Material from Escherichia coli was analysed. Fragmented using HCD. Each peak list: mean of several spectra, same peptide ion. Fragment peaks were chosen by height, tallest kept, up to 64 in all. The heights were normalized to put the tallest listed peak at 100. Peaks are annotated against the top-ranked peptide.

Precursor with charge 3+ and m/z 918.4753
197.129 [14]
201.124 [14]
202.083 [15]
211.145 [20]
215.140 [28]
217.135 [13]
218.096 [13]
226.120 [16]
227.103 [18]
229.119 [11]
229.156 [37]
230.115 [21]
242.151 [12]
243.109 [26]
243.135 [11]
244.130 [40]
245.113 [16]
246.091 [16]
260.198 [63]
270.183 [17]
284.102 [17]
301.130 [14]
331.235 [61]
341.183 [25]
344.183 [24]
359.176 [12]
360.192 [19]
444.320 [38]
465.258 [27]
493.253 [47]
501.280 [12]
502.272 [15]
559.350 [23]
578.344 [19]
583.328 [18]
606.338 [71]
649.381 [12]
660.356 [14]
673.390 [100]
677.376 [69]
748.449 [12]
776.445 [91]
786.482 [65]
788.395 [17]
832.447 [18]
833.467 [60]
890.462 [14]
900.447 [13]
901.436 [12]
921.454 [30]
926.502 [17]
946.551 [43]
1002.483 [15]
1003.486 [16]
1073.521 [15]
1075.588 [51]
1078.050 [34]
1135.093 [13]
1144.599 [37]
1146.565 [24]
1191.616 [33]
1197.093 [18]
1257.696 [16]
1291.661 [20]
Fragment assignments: 260.198 (y2); 331.235 (y3); 444.320 (y4); 559.350 (y5); 673.390 (y6); 786.482 (y7); 243.109 (b3); 493.253 (b5); 606.338 (b6); 677.376 (b7); 776.445 (b8); 833.467 (b9); 946.551 (b10); 1075.588 (b11); 1144.599 (y11-H2O); 465.258 (a5); 578.344 (a6); 649.381 (a7); 748.449 (a8); 201.124 (int(DL-CO)); 202.083 (int(NS)); 215.140 (int(LE-CO)); 229.119 (int(DL)); 243.135 (int(LE)); 270.183 (int(VGL)); 301.130 (int(WN))
Top candidate: AGNLHLAVGLECLWNSSVCINDLALK
Reliability: confident
Could also be: none
Mods: none
Chemical formula: C121H197N33O36S2
Theoretical neutral mass: 2752.4040 Da
Organism: Escherichia coli
Order taken from the database: A1-N3, L4-H5, C12-C19, L25-K26